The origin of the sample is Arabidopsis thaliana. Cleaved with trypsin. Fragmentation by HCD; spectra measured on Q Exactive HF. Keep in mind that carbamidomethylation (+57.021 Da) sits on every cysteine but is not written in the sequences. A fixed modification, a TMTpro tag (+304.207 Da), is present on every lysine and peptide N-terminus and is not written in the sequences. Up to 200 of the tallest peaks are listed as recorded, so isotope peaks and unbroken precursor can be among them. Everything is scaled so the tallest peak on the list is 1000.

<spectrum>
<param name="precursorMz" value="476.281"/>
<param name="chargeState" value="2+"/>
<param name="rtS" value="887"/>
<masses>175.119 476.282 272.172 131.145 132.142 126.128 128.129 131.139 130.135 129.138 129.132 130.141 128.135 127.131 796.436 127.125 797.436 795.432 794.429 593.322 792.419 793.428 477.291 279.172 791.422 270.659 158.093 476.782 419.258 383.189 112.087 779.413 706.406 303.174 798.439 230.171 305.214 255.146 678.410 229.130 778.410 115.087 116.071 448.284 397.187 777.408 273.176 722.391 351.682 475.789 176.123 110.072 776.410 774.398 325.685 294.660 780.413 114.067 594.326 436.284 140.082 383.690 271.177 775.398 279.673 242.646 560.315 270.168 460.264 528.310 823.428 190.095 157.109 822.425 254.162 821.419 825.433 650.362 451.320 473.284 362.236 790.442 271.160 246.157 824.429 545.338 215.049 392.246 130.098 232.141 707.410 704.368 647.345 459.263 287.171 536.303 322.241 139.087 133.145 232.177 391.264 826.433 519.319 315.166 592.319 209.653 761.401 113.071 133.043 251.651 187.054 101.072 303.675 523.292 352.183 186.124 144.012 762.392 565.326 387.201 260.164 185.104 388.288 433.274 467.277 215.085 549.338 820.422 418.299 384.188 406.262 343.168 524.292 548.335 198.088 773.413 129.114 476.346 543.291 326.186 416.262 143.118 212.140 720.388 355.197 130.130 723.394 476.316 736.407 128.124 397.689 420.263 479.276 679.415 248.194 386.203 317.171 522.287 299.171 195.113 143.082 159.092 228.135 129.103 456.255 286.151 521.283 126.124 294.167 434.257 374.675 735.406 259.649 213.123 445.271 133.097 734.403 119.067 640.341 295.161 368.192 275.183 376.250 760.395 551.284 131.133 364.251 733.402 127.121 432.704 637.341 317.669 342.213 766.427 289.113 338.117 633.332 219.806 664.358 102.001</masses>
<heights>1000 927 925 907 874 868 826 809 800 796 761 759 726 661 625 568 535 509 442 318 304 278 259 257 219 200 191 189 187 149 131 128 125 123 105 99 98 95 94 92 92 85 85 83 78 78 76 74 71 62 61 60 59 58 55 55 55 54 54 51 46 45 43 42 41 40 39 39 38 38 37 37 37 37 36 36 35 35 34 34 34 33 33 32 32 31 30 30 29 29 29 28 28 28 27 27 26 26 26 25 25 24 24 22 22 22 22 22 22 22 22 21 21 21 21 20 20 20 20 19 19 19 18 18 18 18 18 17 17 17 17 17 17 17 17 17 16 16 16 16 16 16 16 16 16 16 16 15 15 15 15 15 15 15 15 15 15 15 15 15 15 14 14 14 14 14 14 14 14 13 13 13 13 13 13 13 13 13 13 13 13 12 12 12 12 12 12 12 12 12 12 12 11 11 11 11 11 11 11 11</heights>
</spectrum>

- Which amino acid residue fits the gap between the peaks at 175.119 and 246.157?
  The match is alanine (A): gap 71.038, residue mass 71.037.

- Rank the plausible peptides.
  #1 SSGGIAR, probability 99%

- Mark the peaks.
  175.119 [y(1)], 246.157 [y(2)], 416.262 [y(4)], 473.284 [y(5)], 560.315 [y(6)], 392.246 [b(1)], 479.276 [b(2)], 536.303 [b(3)], 593.322 [b(4)], 706.406 [b(5)], 157.109 [y(1)-18], 158.093 [y(1)-17], 229.130 [y(2)-17], 342.213 [y(3)-17], 456.255 [y(5)-17], 543.291 [y(6)-17], 364.251 [a(1)], 565.326 [a(4)], 678.410 [a(5)], 467.277 [p-18^2+], 476.282 [p^2+], 228.135 [internal GGI], 299.171 [internal GGIA], 315.166 [internal SGGI], 112.087 [imm(R-17)], 129.114 [imm(R)], 305.214 [whole tag], 126.124 [tag reporter], 126.128 [tag reporter], 127.121 [tag reporter], 127.125 [tag reporter], 127.131 [tag reporter], 128.124 [tag reporter], 128.129 [tag reporter], 128.135 [tag reporter], 129.132 [tag reporter], 129.138 [tag reporter], 130.130 [tag reporter], 130.135 [tag reporter], 130.141 [tag reporter], 131.133 [tag reporter], 131.139 [tag reporter], 131.145 [tag reporter], 132.142 [tag reporter], 133.145 [tag reporter], 176.123 [y(1) 13C], 476.782 [p^2+ 13C], 594.326 [b(4) 13C], 679.415 [a(5) 13C], 707.410 [b(5) 13C]

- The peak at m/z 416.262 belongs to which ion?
  The ion at m/z 416.262 is y(4), corresponding to the last 4 residues (GIAR), charge 1+.